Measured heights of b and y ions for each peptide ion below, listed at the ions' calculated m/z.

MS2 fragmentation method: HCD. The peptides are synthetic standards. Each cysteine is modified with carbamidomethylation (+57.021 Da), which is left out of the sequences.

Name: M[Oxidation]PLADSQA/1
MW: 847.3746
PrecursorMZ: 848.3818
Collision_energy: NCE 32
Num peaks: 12
218.114 90 y2
245.095 649 b2
305.146 90 y3
358.180 999 b3
420.173 40 y4
429.217 430 b4
491.210 60 y5
544.244 260 b5
604.294 40 y6
631.276 130 b6
701.346 210 y7
759.334 80 b7

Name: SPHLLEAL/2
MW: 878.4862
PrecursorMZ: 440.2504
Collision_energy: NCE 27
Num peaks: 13
132.102 999 y1
185.092 10 b2
203.139 490 y2
274.663 10 b5^2
322.151 100 b3
332.182 20 y3
339.184 100 b6^2
348.208 30 y6^2
374.703 100 b7^2
435.235 210 b4
548.319 210 b5
677.362 529 b6
748.399 629 b7

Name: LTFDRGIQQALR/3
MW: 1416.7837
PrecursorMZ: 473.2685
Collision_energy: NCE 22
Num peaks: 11
215.139 150 b2
359.240 20 y3
402.224 10 b7^2
466.253 10 b8^2
471.286 10 y8^2
487.299 40 y4
528.799 60 y9^2
602.333 999 y10^2
615.357 30 y5
652.857 470 y11^2
803.441 20 b7

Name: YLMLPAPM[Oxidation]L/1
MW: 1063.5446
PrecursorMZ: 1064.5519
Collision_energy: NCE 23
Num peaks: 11
277.155 10 b2
376.190 460 y3
408.195 70 b3
521.279 90 b4
544.280 999 y5
618.332 30 b5
657.364 100 y6
689.369 200 b6
786.422 10 b7
788.404 40 y7
933.457 30 b8

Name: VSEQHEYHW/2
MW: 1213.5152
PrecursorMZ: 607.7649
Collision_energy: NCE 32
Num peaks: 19
187.108 190 b2
205.097 180 y1
316.150 40 b3
342.156 470 y2
386.164 50 y5^2
450.193 100 y6^2
505.219 290 y3
505.720 450 b8^2
514.715 310 y7^2
558.231 999 y8^2
581.268 60 b5
634.262 230 y4
710.310 270 b6
771.321 500 y5
873.374 340 b7
899.379 90 y6
1010.433 200 b8
1028.422 190 y7
1115.454 190 y8

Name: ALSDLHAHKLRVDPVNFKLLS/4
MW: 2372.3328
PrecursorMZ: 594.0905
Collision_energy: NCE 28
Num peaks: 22
106.050 49 y1
185.128 207 b2
219.134 37 y2
272.160 12 b3
486.272 97 b13^3
518.623 24 b14^3
543.806 12 b10^2
607.381 12 y5
625.363 37 y16^3
663.058 97 y17^3
701.401 85 y18^3
719.076 24 b19^3
721.424 73 y6
728.905 12 b13^2
730.411 999 y19^3
768.106 85 y20^3
777.431 37 b14^2
826.965 12 b15^2
833.494 24 y14^2
869.012 12 y15^2
883.987 12 b16^2
917.545 85 y8

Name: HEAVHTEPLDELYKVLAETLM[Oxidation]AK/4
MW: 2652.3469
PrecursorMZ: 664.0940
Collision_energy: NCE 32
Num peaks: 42
147.113 166 y1
218.150 83 y2
267.109 139 b2
287.640 361 b5^2
338.164 333 b6^2
365.185 139 y3
402.685 666 b7^2
437.214 278 b4
451.212 111 b8^2
478.269 83 y4
507.754 139 b9^2
560.326 55 y10^2
565.267 361 b10^2
574.273 222 b5
579.317 222 y5
587.965 222 b15^3
617.338 278 y16^3
625.660 139 b16^3
629.789 999 b11^2
641.857 55 y11^2
660.352 139 y17^3
675.321 55 b6
686.331 694 b12^2
698.399 55 y12^2
708.360 278 y6
726.036 55 b19^3
762.921 111 y13^2
767.862 194 b13^2
779.397 666 y7
804.363 333 b7
820.434 111 y14^2
831.910 83 b14^2
876.976 83 y15^2
892.481 638 y8
925.503 500 y16^2
990.024 83 y17^2
991.549 361 y9
1040.548 55 y18^2
1119.644 139 y10
1258.570 55 b11
1282.708 55 y11
1371.654 55 b12

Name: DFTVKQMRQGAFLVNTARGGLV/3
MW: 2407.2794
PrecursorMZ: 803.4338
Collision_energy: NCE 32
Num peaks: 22
118.086 170 y1
263.103 638 b2
364.150 617 b3
503.761 64 b8^2
567.790 64 b9^2
572.352 149 y6
631.819 170 b11^2
673.399 234 y7
705.353 213 b12^2
719.372 64 b6
761.895 64 b13^2
779.944 149 y15^2
787.442 872 y8
811.430 64 b14^2
845.464 255 y16^2
886.510 617 y9
909.494 872 y17^2
973.541 999 y18^2
999.595 276 y10
1023.076 446 y19^2
1073.599 361 y20^2
1146.663 128 y11

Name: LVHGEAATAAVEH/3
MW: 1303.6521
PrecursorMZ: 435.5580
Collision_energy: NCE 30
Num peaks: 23
156.077 999 y1
192.598 20 y3^2
213.160 60 b2
228.116 40 y4^2
263.635 50 y5^2
268.645 20 b5^2
285.119 519 y2
304.164 50 b6^2
314.158 70 y6^2
350.219 170 b3
384.188 420 y3
385.196 70 y8^2
390.206 40 b8^2
407.240 60 b4
455.225 849 y4
526.262 500 y5
536.283 210 b5
575.299 20 b12^2
607.320 430 b6
627.310 160 y6
678.357 430 b7
779.405 90 b8
850.442 20 b9